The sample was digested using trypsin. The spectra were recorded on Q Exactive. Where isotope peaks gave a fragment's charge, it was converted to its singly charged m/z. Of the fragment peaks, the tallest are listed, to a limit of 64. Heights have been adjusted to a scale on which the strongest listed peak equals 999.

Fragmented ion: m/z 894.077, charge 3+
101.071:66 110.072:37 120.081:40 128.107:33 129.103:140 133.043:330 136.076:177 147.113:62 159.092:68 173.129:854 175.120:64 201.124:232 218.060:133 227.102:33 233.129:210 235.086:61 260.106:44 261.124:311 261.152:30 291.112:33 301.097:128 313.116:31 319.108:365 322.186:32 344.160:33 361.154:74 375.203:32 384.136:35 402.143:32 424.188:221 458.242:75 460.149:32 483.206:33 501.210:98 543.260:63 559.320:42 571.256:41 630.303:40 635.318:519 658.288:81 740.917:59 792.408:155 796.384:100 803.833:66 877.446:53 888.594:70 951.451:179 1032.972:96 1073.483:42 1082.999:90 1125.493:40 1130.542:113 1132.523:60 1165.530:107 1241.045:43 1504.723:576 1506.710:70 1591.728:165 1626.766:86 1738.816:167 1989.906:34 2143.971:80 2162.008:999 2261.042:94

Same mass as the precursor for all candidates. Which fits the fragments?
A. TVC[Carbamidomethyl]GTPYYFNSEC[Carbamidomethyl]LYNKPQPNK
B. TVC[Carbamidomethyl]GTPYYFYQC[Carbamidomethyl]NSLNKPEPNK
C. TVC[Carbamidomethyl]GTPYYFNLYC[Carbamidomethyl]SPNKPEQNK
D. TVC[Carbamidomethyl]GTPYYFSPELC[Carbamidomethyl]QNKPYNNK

D, TVC[Carbamidomethyl]GTPYYFSPELC[Carbamidomethyl]QNKPYNNK.

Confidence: very high
Peak labels: 2162.008 -> y17 | 173.129 -> a2 | 1504.723 -> y12 | 635.318 -> y5 | 319.108 -> C[Carbamidomethyl]GT internal | 133.043 -> immonium C(cam) | 261.124 -> y4-NH3^2 | 201.124 -> b2 | 424.188 -> PYY internal | 951.451 -> y15^2 | 136.076 -> immonium Y | 1738.816 -> y14 | 1591.728 -> y13 | 129.103 -> y1-H2O | 218.060 -> C[Carbamidomethyl]G internal | 301.097 -> C[Carbamidomethyl]GT-H2O internal | 1165.530 -> y9 | 796.384 -> y13^2 | 501.210 -> b5-H2O | 1032.972 -> y16^2 | 658.288 -> PYYFS internal | 2143.971 -> y17-H2O | 361.154 -> b3 | 101.071 -> immonium Q | 147.113 -> y1 | 877.446 -> y7 | 260.106 -> VC[Carbamidomethyl] internal | 571.256 -> PYYF internal | 120.081 -> immonium F | 227.102 -> PE internal | 375.203 -> y3 | 261.152 -> y2